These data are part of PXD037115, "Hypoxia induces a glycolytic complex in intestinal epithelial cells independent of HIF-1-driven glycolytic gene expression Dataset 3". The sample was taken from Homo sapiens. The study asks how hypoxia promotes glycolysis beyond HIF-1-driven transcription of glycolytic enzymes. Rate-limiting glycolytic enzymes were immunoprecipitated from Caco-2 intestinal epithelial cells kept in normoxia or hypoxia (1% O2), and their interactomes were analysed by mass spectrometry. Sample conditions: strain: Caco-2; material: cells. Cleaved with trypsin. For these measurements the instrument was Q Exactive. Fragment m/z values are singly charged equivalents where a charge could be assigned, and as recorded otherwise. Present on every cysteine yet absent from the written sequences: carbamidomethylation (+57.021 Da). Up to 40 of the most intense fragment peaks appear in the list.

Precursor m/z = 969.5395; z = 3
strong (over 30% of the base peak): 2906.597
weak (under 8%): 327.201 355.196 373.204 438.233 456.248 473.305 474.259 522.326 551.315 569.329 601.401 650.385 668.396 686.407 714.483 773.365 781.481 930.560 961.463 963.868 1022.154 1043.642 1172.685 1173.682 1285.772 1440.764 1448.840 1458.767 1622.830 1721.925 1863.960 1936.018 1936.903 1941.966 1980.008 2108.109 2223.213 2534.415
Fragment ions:
y(4) 473.305
y(5) 601.401
y(6) 714.483
y(8) 930.560
y(9) 1043.642
y(9)++ 522.326
y(10) 1172.685
y(11) 1285.772
y(12) 1448.840
y(15) 1721.925
y(17) 1980.008
y(18) 2108.109
y(22) 2534.415
b(4) 373.204
b(5) 474.259
b(7) 686.407
b(14) 1458.767
b(17) 1863.960
b(4)-H2O 355.196
b(5)-H2O 456.248
b(6)-H2O 569.329
b(7)-H2O 668.396
b(8)-H2O 781.481
b(14)-H2O 1440.764
prec-NH3+++ 963.868
prec 2906.597
int NLV 327.201
Interpretation: GTTITLVLKEEASDYLELDTIKNLVK
ID confidence: 99%
Calculated mass: 2905.5900 Da
Explained intensity: 87%
Bond coverage: 14 of 25
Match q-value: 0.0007
Source protein: Endoplasmin (HSP90B1, P14625)
Position in protein: 244-269